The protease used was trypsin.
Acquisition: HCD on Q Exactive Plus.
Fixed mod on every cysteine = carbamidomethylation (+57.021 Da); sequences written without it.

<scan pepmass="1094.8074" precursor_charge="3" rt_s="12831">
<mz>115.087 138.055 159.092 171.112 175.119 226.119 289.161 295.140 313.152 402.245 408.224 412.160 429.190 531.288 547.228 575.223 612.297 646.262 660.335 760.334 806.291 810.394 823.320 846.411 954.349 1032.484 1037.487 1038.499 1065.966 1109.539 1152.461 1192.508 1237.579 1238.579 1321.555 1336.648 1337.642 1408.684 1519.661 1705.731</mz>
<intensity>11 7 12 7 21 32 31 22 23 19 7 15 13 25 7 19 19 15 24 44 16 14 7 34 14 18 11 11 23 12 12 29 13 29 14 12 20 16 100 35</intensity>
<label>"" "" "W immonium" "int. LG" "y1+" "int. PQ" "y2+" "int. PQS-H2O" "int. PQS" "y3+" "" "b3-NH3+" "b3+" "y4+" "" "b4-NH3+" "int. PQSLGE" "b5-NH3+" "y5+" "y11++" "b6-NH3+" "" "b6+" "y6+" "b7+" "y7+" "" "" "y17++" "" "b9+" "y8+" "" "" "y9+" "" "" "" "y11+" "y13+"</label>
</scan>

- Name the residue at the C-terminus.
  R, that is, arginine.

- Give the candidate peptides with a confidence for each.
  QWNYACMPTPQSLGEPTECWWEEINR
P(correct): 99%
Other candidates: none found

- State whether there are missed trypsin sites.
  Missed cleavages: none.

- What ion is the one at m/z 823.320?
  The peak at m/z 823.320 is the ion b6+, which here means the first 6 residues (QWNYAC), charge 1+.